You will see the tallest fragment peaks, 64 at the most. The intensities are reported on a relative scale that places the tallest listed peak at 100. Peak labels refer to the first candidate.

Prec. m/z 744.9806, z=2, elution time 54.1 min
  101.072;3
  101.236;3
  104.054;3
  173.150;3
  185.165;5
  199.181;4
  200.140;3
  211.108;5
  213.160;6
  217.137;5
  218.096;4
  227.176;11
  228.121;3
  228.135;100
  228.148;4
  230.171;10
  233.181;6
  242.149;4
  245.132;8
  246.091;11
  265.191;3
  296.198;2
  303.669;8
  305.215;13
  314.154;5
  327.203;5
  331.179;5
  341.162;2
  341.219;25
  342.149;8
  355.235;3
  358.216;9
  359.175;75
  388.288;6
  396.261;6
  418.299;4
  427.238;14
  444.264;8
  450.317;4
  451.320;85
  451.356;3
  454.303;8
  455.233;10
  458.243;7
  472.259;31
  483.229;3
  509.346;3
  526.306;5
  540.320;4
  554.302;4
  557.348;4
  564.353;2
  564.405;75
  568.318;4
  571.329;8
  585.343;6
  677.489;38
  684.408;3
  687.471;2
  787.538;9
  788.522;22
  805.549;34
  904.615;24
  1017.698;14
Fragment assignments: y1 +K(tmtpro) 451.320; y2 +L 564.405; y3 +I 677.489; y4 +Q 805.549; y5 +V 904.615; y6 +L 1017.698; b2 +LN 228.135; b3 +M 359.175; b4 +I 472.259; b5 +L 585.343; b6 +V 684.408; y4-H2O 787.538; y4-NH3 788.522; b2-NH3 211.108; b3-H2O 341.162; b3-NH3 342.149; b4-NH3 455.233; b5-NH3 568.318; a2 200.140; a3 331.179; a4 444.264; a5 557.348; internal LV-CO 185.165; internal IL-CO 199.181; internal LV 213.160; internal MI-CO 217.137; internal NM-CO 218.096; internal IL 227.176; internal QI 242.149; internal MI 245.132; internal NM 246.091; internal LVQ 341.219; internal QIL 355.235; internal MIL 358.216; internal ILVQ 454.303; imm. Q 101.072; imm. M 104.054; cleaved tag 305.215
Peptide: LNMILVQILK(tmtpro) (confidence 99%)
Molecular formula: C63[13C]7H126N14[15N]2O16S; Precursor error: +2.2 ppm; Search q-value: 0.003; Protein match: Exportin-1 (XPO1, O14980); Neutral mass: 1487.947 Da

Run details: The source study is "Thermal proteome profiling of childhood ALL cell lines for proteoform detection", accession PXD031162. Organism(s): Homo sapiens. Recorded for this sample: material: cells; health: childhood B cell precursor acute lymphoblastic leukemia; extract: soluble protein after heat treatment; fraction: 56. Proteins were subjected to digestion with trypsin. Fragmentation: HCD; instrument: Q Exactive HF.